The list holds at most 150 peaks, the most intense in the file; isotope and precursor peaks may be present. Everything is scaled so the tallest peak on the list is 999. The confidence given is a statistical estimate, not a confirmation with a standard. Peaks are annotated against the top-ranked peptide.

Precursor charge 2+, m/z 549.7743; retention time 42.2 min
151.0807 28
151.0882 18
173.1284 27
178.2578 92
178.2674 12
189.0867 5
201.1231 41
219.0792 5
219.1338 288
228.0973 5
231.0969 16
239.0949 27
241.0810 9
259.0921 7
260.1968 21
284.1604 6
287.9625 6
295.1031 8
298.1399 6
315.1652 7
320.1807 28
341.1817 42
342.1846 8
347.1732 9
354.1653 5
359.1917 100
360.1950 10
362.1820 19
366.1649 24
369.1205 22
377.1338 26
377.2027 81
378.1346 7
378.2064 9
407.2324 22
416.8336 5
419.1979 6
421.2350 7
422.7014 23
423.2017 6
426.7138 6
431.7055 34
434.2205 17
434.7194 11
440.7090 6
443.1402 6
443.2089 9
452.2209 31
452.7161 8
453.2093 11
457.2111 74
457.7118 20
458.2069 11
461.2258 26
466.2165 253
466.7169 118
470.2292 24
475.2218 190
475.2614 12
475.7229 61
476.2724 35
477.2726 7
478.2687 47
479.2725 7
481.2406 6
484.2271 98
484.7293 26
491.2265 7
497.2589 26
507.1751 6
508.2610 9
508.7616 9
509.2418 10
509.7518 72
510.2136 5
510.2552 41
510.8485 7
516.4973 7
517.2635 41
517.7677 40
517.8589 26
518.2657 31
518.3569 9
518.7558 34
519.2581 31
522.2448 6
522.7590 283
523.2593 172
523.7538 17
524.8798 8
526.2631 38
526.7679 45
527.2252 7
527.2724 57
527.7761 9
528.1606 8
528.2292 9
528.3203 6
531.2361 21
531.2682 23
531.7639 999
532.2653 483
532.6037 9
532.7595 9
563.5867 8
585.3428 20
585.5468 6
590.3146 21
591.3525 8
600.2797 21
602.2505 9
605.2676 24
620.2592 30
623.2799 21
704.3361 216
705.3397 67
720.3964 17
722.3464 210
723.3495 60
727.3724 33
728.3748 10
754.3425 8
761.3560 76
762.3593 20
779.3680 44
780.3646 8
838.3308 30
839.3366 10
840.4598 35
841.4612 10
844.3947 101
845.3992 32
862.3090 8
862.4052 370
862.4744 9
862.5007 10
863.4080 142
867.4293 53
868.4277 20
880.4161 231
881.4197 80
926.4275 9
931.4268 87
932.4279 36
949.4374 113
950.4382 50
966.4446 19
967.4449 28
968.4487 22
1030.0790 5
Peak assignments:
219.1338: y2
320.1807: y3
377.2027: y4
476.2724: y5
590.3146: y6
727.3724: y7
840.4598: y8
259.0921: b2
623.2799: b5
722.3464: b6
779.3680: b7
880.4161: b8
440.7090: b8++
967.4449: b9
484.2271: b9++
201.1231: y2-H2O
359.1917: y4-H2O
241.0810: b2-H2O
354.1653: b3-H2O
491.2265: b4-H2O
605.2676: b5-H2O
704.3361: b6-H2O
761.3560: b7-H2O
862.4052: b8-H2O
431.7055: b8-H2O++
949.4374: b9-H2O
475.2218: b9-H2O++
231.0969: a2
189.0867: int. TS
360.1950: y4-H2O isotope
378.2064: y4 isotope
475.7229: b9-H2O++ isotope
477.2726: y5 isotope
484.7293: b9++ isotope
705.3397: b6-H2O isotope
723.3495: b6 isotope
728.3748: y7 isotope
762.3593: b7-H2O isotope
780.3646: b7 isotope
841.4612: y8 isotope
863.4080: b8-H2O isotope
881.4197: b8 isotope
950.4382: b9-H2O isotope
968.4487: b9 isotope
Candidate peptides: {"EEIHNVGTSL": "99%"}
Modifications: none
Elemental formula: C46H75N13O18
Error: -1.1 ppm
Share of listed intensity explained: 40%
Cleavages seen: 8 of 9
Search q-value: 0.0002
Protein: Transmembrane protein 150C (TMEM150C, B9EJG8)
Protein positions: 126-135
Protein's organism: Homo sapiens
Stretches of unproven order: none

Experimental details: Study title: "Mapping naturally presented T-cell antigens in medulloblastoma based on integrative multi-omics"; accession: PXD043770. Derived from Homo sapiens. The sample: material: brain tumor tissue; clinical group: medulloblastoma; extract: HLA class I immunoprecipitation (W6/32). No enzymatic digestion preceded the measurement of these peptides. Precursors were fragmented using CID; instrument: Orbitrap Fusion Lumos.